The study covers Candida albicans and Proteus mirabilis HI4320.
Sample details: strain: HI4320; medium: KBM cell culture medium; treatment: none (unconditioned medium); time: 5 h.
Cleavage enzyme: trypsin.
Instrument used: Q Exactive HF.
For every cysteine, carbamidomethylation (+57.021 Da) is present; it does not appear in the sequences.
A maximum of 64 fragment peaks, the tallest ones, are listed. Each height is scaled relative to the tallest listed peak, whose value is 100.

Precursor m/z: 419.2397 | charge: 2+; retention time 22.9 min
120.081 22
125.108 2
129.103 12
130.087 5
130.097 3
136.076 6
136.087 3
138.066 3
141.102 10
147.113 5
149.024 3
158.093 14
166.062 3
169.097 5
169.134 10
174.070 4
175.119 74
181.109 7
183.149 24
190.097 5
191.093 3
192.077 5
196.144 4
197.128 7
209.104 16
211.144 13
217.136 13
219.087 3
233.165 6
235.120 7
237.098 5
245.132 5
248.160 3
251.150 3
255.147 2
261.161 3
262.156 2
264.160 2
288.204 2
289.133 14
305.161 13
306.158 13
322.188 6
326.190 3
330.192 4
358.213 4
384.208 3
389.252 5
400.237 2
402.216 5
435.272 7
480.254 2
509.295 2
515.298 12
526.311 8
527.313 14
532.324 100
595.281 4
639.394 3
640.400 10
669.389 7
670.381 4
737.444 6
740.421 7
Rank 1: PAHPLFR
ID confidence: 0.99
Modifications: none; Elemental formula: C40H60N12O8; Monoisotopic mass: 836.4657 Da; Error: -1.0 ppm; Share of listed intensity explained: 64%; Backbone bonds with an ion: 6 of 6; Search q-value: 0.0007; Organism: Proteus mirabilis
Identified fragments:
imm. F	120.081
a2+	141.102
y1-NH3+	158.093
b2+	169.097
y1+	175.119
internal-AH-CO	181.109
internal-PL-CO	183.149
internal-AH	209.104
internal-PL	211.144
internal-LF-CO	233.165
internal-HP	235.120
internal-LF	261.161
y2-NH3+	305.161
b3+	306.158
y2+	322.188
internal-PLF	358.213
y3+	435.272
y4-NH3+	515.298
y4+	532.324
y5+	669.389
y6+	740.421